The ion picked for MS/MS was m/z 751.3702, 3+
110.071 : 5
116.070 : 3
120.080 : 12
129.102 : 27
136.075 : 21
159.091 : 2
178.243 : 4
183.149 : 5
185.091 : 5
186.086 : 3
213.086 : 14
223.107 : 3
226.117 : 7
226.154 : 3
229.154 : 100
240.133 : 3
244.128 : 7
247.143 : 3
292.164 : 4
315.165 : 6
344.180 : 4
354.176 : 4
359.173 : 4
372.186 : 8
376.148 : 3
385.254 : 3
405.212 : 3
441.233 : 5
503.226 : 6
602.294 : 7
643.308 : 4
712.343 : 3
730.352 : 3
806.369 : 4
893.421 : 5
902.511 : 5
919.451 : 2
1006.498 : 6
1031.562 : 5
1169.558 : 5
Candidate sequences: {"DKQMVQYIYKYTSYPDPI": 0.99}
PTMs: none | Calculated monoisotopic mass: 2251.0871 Da | Precursor mass error: +0.7 ppm | Bond coverage: 11 of 17 | Source protein: Tumor necrosis factor ligand superfamily member 10 (TNFSF10, P50591) | Residues: 203-220 | Neutral mass: 2251.089 Da
Peak identities: 229.154: y_2, 344.180: y_3, 441.233: y_4, 244.128: b_2, 372.186: b_3, 503.226: b_4, 602.294: b_5, 730.352: b_6, 893.421: b_7, 1006.498: b_8, 1169.558: b_9, 226.117: b_2-H2O, 354.176: b_3-H2O, 712.343: b_6-H2O, 185.091: internal PD-CO, 213.086: internal PD, 292.164: internal YK, 359.173: internal QMV, 376.148: internal YPD, 405.212: internal QYI, 136.075: Imm-Y

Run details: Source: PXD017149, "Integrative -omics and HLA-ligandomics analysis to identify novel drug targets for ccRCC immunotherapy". The sample comes from Homo sapiens. Experimental condition: material: tumor tissue; clinical group: clear cell renal cell carcinoma; extract: HLA class II peptides (Tü39 and L243 immunoprecipitation). Digestion enzyme: none used. The spectra come from LTQ Orbitrap, and fragmentation was by HCD.